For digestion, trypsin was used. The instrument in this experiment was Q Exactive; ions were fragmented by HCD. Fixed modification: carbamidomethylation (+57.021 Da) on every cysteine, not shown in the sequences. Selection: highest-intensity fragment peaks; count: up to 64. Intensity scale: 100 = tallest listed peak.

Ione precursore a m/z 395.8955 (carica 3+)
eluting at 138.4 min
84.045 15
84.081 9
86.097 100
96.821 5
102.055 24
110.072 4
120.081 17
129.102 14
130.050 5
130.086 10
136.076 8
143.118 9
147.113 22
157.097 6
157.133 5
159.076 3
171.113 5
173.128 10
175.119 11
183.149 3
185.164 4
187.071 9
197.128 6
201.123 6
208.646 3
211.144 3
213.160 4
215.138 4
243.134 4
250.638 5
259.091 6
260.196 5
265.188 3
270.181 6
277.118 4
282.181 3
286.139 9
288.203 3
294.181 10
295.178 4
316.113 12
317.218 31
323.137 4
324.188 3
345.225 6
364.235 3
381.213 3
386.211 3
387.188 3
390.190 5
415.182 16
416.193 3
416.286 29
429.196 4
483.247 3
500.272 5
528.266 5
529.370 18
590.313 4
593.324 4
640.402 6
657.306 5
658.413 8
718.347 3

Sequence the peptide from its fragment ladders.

Precursor m/z = 395.8955, charge = 3+, neutral mass = 1184.665 Da.

y series, read from the C-terminus, starting from water plus a proton (19.018):
y1 147.113: +128.095 = K
y2 260.196: +113.083 = L/I
y3 317.218: +57.022 = G
y4 416.286: +99.068 = V
y5 529.370: +113.084 = L/I
y6 658.413: +129.043 = E
Interval from the last y ion to the full peptide (MH+): 527.26 = a gap of unknown composition

From the N-terminus, the b series, with one proton (1.007) as its origin:
b 157.097: +156.090 = possibly R, or G + V (order not shown)
b 286.139: +129.042 = E
b 415.182: +129.043 = E
b 528.266: +113.084 = L/I
b 657.306: +129.040 = E

Putting the steps together: {156.090}EELELVGLK. This is not a full sequence. Mass does not tell L from I, so L stands for either.

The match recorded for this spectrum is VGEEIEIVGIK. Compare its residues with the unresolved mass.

156.090 Da is VG, whose residues add up to 156.090.
Calculated mass 1184.665 Da; observed 1184.665 Da.

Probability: 99%
Labelled peaks: 84.045 imm. E-H2O, 84.081 imm. K-NH3, 86.097 imm. L/I, 102.055 imm. E, 129.102 a2, 130.086 y1-NH3, 143.118 int(GI-CO), 147.113 y1, 157.097 b2, 159.076 int(GE-CO), 171.113 int(GI), 185.164 int(IV-CO), 187.071 int(GE), 208.646 y4^2, 213.160 int(IV), 215.138 int(EI-CO), 243.134 int(EI), 259.091 int(EE), 260.196 y2, 265.188 y5^2, 270.181 int(IVG), 286.139 b3, 316.113 int(GEE), 317.218 y3, 387.188 a4, 415.182 b4, 416.286 y4, 429.196 int(GEEI), 500.272 a5, 528.266 b5, 529.370 y5, 640.402 y6-H2O, 657.306 b6, 658.413 y6